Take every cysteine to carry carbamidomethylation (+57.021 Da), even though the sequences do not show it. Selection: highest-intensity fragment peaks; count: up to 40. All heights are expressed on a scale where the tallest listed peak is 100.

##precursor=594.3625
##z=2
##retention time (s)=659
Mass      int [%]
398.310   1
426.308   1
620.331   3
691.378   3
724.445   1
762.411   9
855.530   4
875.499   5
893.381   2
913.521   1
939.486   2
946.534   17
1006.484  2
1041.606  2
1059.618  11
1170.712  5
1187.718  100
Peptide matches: {"KLAIAASSLWK": "99%"}
Mods: none; Elemental formula: C56H94N14O14; Error: +2.6 ppm; Matched intensity: 93%; Backbone bonds with an ion: 8 of 10; Protein match: Periplasmic oligopeptide-binding protein OppA (oppA, P23843); Residues: 399-409; Species: Escherichia coli; Residues whose order the peaks leave open: S7-L9
Fragment matches:
398.310,a4+
426.308,b4+
620.331,y5+
691.378,y6+
762.411,y7+
855.530,b9+
875.499,y8+
946.534,y9+
1041.606,b10+
1059.618,y10+
1187.718,p+

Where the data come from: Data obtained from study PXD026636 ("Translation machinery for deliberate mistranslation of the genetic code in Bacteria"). Sampled organism(s): Escherichia coli. Affinity-purified GFP-mCherry from E. coli; reduction, alkylation, trypsin and chymotrypsin digestion; nanoElute nanoLC on 15 cm C18 column, 21 min gradient; timsTOF Pro with trapped ion mobility. Recorded for this sample: material: affinity-purified GFP-mCherry reporter protein; extract: trypsin and chymotrypsin digest. Digest: trypsin. Instrument: timsTOF Pro.